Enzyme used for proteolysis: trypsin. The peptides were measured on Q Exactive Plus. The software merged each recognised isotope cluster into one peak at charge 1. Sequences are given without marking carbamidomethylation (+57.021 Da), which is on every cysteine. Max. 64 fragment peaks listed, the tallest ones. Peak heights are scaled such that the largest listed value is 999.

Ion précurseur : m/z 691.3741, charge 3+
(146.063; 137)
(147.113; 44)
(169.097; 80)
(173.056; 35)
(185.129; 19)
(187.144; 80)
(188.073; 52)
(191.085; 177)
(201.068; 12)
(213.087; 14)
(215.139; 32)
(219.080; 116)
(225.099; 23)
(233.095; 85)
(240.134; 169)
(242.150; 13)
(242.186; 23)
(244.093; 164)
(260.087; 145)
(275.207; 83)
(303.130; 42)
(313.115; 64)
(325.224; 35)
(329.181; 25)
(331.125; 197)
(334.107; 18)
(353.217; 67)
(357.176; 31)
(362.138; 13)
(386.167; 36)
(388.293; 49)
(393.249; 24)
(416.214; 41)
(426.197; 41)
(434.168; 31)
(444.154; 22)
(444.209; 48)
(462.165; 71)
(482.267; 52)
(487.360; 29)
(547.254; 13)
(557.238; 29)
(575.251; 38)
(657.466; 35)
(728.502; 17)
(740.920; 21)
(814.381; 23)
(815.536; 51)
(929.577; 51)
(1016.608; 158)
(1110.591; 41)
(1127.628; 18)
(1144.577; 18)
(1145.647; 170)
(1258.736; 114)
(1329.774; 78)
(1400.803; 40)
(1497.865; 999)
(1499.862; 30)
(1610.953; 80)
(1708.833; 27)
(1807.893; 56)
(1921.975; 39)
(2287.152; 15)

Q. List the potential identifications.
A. MSDGAIPAALESNSAGLVIKK (prob. 99%)

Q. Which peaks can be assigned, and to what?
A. y1 at 147.113, y2 at 275.207, y3 at 388.293, y4 at 487.360, y6 at 657.466, y7 at 728.502, y8 at 815.536, y9 at 929.577, y10 at 1016.608, y11 at 1145.647, y12 at 1258.736, y13 at 1329.774, y14 at 1400.803, y15 at 1497.865, y16 at 1610.953, b2 at 219.080, b3 at 334.107, b5 at 462.165, b6 at 575.251, b9 at 814.381, y15-NH3²⁺ at 740.920, b2-H2O at 201.068, b5-H2O at 444.154, b6-H2O at 557.238, a2 at 191.085, a5 at 434.168, a6 at 547.254, internal PA at 169.097, internal DG at 173.056, internal AI at 185.129, internal PAA at 240.134, internal GAI at 242.150, internal IK at 242.186, internal DGA at 244.093, internal SDG at 260.087, internal ESN-H2O at 313.115, internal SAGL at 329.181, internal ESN at 331.125, internal AIPA at 353.217, internal DGAI at 357.176, internal LESN at 444.209

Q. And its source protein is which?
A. Homoserine kinase (thrB, A0A060HNB0), residues 68 to 88.

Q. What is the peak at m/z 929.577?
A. That's y9 at m/z 929.577, in other words the last 9 residues (NSAGLVIKK), charge 1+.

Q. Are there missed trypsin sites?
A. 1, after K20.

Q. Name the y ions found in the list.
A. y1, y2, y3, y4, y6, y7, y8, y9, y10, y11, y12, y13, y14, y15 and y16.